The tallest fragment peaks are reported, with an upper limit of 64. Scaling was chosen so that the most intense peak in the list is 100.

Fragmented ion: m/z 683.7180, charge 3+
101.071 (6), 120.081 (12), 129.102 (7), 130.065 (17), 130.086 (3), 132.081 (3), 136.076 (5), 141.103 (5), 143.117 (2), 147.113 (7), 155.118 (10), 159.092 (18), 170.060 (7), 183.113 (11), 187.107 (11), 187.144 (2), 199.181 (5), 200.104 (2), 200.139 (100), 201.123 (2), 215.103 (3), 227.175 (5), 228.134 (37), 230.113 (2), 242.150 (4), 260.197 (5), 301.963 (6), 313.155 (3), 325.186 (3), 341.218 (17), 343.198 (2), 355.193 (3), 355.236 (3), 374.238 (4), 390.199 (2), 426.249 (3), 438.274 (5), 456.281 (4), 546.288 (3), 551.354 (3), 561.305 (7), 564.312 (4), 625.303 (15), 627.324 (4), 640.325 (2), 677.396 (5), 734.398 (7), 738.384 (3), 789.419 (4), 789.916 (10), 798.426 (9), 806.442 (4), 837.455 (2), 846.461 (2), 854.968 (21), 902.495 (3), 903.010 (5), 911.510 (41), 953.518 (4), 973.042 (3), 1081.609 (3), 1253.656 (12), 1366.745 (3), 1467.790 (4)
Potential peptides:
1) NILLQTIGDKFELW[Trp->Kynurenin]NLK (0.90)
Formula: C95H153N23O27
Calculated mass: 2048.1306 Da
Matched intensity: 73%
Bond coverage: 14 of 16
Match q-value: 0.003
Observed mass: 2048.132 Da
Stretches of unproven order: N1-I2, G8-D9
Identified fragments: a2 = 200.139 | y15++ = 911.510 | b2 = 228.134 | y14++ = 854.968 | immonium W = 159.092 | b3 = 341.218 | immonium F = 120.081 | y10 = 1253.656 | y13-NH3++ = 789.916 | y13++ = 798.426 | y12++ = 734.398 | y1-H2O = 129.102 | y1 = 147.113 | immonium Q = 101.071 | int IL-CO = 199.181 | int IL = 227.175 | y2 = 260.197 | y5 = 677.396 | y15-NH3++ = 903.010 | int LLQT = 456.281 | int LQ = 242.150 | y7 = 953.518 | y6-NH3 = 789.419 | y3 = 374.238 | y4 = 564.312 | y10++ = 627.324 | y12 = 1467.790 | y6 = 806.442 | int LLQ = 355.236 | y15-H2O++ = 902.495 | y11 = 1366.745 | y8 = 1081.609 | y1-NH3 = 130.086 | int LQT-H2O = 325.186 | int QT = 230.113 | int LQT = 343.198 | y14-NH3++ = 846.461

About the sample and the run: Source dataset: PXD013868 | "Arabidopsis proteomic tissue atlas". This one is from Arabidopsis thaliana. Protease used: trypsin. How were the spectra acquired? On Q Exactive HF, using HCD.